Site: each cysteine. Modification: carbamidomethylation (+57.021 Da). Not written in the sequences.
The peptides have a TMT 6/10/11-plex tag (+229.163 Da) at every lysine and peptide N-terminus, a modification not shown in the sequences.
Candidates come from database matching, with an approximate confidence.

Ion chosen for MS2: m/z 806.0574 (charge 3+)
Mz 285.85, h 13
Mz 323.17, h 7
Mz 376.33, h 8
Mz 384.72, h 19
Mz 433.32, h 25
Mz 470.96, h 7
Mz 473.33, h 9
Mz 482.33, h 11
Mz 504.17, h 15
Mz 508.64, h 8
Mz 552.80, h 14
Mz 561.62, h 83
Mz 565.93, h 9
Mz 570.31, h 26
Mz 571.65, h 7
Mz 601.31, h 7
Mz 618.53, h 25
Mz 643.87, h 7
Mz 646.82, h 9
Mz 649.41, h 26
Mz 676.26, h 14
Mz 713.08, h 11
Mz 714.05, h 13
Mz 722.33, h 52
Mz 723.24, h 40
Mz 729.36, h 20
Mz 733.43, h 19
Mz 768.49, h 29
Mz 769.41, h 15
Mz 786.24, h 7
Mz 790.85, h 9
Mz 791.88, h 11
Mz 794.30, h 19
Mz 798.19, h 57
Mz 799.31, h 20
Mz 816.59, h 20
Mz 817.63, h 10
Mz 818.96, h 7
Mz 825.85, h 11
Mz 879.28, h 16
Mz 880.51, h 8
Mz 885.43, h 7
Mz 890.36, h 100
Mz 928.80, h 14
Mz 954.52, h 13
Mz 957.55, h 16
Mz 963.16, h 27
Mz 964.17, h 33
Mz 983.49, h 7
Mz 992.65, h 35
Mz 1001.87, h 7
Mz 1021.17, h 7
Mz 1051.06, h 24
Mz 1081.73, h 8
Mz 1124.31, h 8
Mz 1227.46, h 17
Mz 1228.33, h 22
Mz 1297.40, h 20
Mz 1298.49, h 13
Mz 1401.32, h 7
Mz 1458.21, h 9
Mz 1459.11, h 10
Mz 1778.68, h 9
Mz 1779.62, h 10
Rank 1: GYQGYPGGDYGGGPQDGGAGK
Posterior probability: 0.99
Modified residues: only the fixed ones
Calculated monoisotopic mass: 2415.1497 Da
Explained intensity: 30%
Bond coverage: 9 of 20
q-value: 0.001
From protein: AT-rich interactive domain-containing protein 1A (Arid1a, A2BH40)
Residues: 308-328
Species: Mus musculus
Observed mass: 2415.150 Da
Labelled peaks: 376.33 y1, 433.32 y2, 504.17 y3, 561.62 y4, 618.53 y5, 733.43 y6, 508.64 y9++, 646.82 y12++, 798.19 b5, 1124.31 b9, 928.80 b17++, 992.65 b19++, 1021.17 b20++, 601.31 y5-NH3, 983.49 b19-H2O++, 799.31 b5 iso1

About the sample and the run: Organisms in this study: Homo sapiens and Mus musculus. The protease here was trypsin. Method used for fragmentation: CID. Fragment tolerance: 0.5 m/z.